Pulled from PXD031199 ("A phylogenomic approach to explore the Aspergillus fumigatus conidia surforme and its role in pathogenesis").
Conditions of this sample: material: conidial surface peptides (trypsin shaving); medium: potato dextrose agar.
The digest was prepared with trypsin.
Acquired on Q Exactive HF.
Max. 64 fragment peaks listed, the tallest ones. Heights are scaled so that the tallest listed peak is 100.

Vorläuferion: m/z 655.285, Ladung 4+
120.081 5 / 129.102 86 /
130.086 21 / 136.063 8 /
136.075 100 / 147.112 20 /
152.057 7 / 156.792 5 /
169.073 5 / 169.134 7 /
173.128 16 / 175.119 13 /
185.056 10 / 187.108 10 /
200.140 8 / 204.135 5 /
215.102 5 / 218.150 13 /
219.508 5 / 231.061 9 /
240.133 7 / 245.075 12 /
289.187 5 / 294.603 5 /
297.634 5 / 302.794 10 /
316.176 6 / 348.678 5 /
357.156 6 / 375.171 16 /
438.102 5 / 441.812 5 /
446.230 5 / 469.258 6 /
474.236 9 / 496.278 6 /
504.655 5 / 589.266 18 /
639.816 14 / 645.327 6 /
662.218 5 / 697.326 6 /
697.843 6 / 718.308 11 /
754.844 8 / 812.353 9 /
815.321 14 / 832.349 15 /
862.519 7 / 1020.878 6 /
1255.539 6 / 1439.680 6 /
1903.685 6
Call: KMDVDENYDDDGDDEKRTSTAAK
Posterior probability: 99%
Mods: none | Elemental formula: C104H164N30O47S | Calculated mass: 2617.1086 Da | Backbone bonds with an ion: 14 of 22 | Observed mass: 2617.111 Da
Fragment assignments: 129.102 = y_1-H2O, 130.086 = y_1-NH3, 136.075 = imm(Y), 147.112 = y_1, 187.108 = y_4-NH3 2+, 200.140 = y_2-H2O, 215.102 = internal DV, 218.150 = y_2, 231.061 = internal DD, 245.075 = internal DE, 289.187 = y_3, 357.156 = b_3-H2O, 375.171 = b_3, 474.236 = b_4, 496.278 = y_9 2+, 589.266 = b_5, 639.816 = y_12 2+, 697.326 = y_13 2+, 718.308 = b_6, 754.844 = y_14 2+, 812.353 = y_15 2+, 815.321 = b_7-NH3, 832.349 = b_7, 862.519 = y_8